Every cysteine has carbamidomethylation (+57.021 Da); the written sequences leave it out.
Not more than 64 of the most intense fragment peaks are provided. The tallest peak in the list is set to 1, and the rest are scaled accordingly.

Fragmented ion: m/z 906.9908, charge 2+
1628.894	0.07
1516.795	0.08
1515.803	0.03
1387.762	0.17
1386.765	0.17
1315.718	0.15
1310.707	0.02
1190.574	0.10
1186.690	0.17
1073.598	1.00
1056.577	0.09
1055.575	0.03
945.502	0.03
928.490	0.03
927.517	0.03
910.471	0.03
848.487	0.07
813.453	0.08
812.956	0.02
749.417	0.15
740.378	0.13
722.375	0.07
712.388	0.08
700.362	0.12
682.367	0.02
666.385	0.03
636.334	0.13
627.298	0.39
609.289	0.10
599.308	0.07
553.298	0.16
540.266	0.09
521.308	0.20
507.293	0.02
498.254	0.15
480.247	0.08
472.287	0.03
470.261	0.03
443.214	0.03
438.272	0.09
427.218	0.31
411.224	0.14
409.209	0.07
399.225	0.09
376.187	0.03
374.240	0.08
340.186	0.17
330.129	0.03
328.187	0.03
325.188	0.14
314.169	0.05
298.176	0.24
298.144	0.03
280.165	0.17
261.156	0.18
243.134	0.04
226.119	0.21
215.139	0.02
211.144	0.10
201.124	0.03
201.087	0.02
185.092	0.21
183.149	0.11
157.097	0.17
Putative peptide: SPLEAELPQVLDFLNK (99%)
Mods: none
Calculated mass: 1811.9669 Da
Error: +0.1 ppm
Matched intensity: 91%
Cleavages seen: 12 of 15
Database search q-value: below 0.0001
Organism: Bdellovibrio bacteriovorus
Observed mass: 1811.967 Da
Fragment annotation:
1073.598 → y9
627.298 → b6
427.218 → b4
298.176 → b3
226.119 → internal PQ
185.092 → b2
521.308 → y4
261.156 → y2
1186.690 → y10
340.186 → internal PLE
280.165 → b3-H2O
1387.762 → y12 13C
157.097 → a2
1386.765 → y12
553.298 → internal PQVLD
1315.718 → y11
749.417 → y6
498.254 → b5
325.188 → internal PQV
411.224 → internal PLEA
636.334 → y5
740.378 → b7
700.362 → internal PQVLDF
183.149 → internal PL-CO
211.144 → internal PL
609.289 → b6-H2O
1056.577 → y9-NH3
399.225 → a4
540.266 → internal PLEAE
438.272 → internal LPQV
480.247 → b5-H2O
374.240 → y3
712.388 → a7
409.209 → b4-H2O
722.375 → b7-H2O
1628.894 → y14
848.487 → y7
314.169 → internal LEA
243.134 → internal LE
1515.803 → y13
443.214 → internal LEAE
470.261 → a5
376.187 → internal LDF
1055.575 → y9-H2O
328.187 → internal VLD
330.129 → internal EAE
215.139 → internal LE-CO
201.087 → internal EA

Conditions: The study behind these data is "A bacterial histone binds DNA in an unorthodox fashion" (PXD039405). Whole cell extracts or sucrose-gradient fractions digested with LysC/trypsin (iST PreOmics kit); nano-LC C18 with DMSO/formic acid gradients; data-dependent positive mode on Q Exactive (HCD) or LTQ Orbitrap Velos (CID); MaxQuant label-free quantification. The sample: organism: Bdellovibrio bacteriovorus; material: cells; extract: whole cell extract; method: Q Exactive, HCD, 120 min gradient. The protease here was trypsin. Fragmentation technique: HCD.